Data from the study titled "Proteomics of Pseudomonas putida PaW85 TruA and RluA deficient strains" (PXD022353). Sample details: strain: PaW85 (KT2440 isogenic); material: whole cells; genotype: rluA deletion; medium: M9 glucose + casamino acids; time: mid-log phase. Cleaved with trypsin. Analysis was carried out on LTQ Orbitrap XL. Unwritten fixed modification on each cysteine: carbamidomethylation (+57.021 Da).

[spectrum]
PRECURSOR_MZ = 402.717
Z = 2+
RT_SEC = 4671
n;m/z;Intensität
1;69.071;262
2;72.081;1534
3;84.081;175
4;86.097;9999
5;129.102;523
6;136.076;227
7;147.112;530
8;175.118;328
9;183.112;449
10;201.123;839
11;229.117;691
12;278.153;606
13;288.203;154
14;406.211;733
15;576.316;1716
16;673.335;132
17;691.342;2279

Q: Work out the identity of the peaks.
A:
  147.112 y1
  278.153 y2
  406.211 y4
  576.316 y6
  691.342 y7
  229.117 b2
  129.102 y1-H2O
  673.335 y7-H2O
  201.123 a2
  84.081 immonium K-NH3
  86.097 immonium L/I

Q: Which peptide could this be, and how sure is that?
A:
  IDGIGAMK | 99%